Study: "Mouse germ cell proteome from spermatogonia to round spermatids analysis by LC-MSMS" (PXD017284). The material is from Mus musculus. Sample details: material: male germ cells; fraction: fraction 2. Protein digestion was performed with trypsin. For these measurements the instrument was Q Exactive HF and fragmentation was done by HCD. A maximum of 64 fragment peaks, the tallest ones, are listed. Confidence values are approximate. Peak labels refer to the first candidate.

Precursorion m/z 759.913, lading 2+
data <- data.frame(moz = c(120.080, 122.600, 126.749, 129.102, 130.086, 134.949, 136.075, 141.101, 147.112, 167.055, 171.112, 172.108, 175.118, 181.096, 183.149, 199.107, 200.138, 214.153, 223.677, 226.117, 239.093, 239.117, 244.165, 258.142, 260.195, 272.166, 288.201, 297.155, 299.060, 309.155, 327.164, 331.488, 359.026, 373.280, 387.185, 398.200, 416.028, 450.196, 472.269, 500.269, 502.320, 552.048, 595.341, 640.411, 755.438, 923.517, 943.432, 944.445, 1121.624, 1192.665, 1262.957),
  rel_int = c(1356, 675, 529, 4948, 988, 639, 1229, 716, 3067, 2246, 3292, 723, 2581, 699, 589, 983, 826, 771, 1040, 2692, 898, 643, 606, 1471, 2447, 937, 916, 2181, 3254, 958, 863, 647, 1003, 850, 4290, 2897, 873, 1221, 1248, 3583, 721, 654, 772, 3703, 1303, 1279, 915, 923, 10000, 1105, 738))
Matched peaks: y1 = 175.118; y6 = 640.411; y7 = 755.438; y9 = 923.517; y11 = 1121.624; y12 = 1192.665; b2 = 199.107; b3 = 327.164; b4 = 398.200; b2-H2O = 181.096; b3-H2O = 309.155; a2 = 171.112; int PQA = 297.155; int PAN[+0.9840]LVV = 595.341
Interpretation: TPQAPTPAN[+0.9840]LVVGPR
Reliability: 0.99
Modified residues: deamidation on N9 | Chemical formula: C67H111N19O21 | Calculated mass: 1517.8202 Da | Explained intensity: 39% | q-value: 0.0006 | Protein: Serine/arginine repetitive matrix protein 2 (Srrm2, Q8BTI8) | Position in protein: 2281-2295 | Observed mass: 1517.811 Da | Order not fixed by the main ion series: T1-P2, P5-T6, P7-A8, L10-P14